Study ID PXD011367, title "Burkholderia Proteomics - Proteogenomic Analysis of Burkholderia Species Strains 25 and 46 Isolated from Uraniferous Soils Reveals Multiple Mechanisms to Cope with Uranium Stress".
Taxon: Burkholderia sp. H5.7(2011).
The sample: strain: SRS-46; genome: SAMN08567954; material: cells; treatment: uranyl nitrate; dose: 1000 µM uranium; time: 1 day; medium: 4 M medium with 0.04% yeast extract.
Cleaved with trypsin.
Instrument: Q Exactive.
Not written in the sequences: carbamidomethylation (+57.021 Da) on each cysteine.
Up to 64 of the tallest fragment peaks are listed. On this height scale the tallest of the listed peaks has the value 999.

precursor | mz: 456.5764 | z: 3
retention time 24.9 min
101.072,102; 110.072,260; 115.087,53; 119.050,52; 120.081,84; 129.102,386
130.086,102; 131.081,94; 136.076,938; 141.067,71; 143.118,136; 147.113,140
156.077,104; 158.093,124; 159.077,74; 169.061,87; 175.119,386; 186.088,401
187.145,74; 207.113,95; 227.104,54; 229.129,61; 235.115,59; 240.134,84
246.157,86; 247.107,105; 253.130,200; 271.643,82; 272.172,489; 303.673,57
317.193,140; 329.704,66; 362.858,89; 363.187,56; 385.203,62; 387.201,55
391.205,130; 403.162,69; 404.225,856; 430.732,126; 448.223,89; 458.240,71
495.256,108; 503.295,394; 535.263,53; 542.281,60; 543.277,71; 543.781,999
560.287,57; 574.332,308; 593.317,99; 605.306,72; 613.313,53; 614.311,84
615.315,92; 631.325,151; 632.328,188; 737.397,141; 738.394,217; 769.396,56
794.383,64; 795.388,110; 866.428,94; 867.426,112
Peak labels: 175.119 -> y1 +R, 246.157 -> y2 +A, 317.193 -> y3 +A, 404.225 -> y4 +S, 503.295 -> y5 +V, 574.332 -> y6 +A, 737.397 -> y7 +Y, 560.287 -> b5, 631.325 -> b6 +A, 794.383 -> b7 +Y, 158.093 -> y1-NH3, 229.129 -> y2-NH3, 387.201 -> y4-NH3, 542.281 -> b5-H2O, 271.643 -> b5-H2O²⁺, 613.313 -> b6-H2O, 101.072 -> imm Q, 136.076 -> imm Y
Leading candidate: KAMQTAYAVSAAR, 0.99
Modifications: none; Mass error: +3.4 ppm; Share of listed intensity explained: 39%; Backbone bonds with an ion: 8 of 12; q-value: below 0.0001; Precursor neutral mass: 1366.707 Da; Order not shown by the fragments: K1-T5